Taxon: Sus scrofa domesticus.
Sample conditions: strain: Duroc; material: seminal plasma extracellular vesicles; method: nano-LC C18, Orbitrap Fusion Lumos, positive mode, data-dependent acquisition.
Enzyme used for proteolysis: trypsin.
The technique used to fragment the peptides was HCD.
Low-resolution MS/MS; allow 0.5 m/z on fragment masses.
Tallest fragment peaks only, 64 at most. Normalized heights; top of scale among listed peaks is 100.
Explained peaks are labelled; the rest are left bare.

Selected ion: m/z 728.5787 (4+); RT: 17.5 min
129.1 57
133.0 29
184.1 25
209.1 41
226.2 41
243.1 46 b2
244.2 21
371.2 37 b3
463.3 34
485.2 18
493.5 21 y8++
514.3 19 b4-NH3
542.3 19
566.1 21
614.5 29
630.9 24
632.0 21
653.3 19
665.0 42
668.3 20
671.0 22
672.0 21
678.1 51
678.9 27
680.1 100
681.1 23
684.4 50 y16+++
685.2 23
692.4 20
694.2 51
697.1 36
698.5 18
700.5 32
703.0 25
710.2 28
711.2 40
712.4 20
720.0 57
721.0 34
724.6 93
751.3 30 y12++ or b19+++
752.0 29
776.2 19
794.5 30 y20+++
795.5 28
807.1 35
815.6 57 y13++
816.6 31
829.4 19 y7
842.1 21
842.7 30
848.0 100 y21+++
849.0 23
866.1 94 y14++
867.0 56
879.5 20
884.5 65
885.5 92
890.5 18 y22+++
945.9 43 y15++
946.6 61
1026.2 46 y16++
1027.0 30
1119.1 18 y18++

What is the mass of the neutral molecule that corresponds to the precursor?
Subtract 1.00728 from the m/z and multiply the result by 4: 2910.286 Da.

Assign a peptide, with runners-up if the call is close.
NKQC[Carbamidomethyl]GSGEC[Carbamidomethyl]C[Carbamidomethyl]TQDC[Carbamidomethyl]KIRPANVIC[Carbamidomethyl]R
Confidence: very high
Not ruled out: nothing close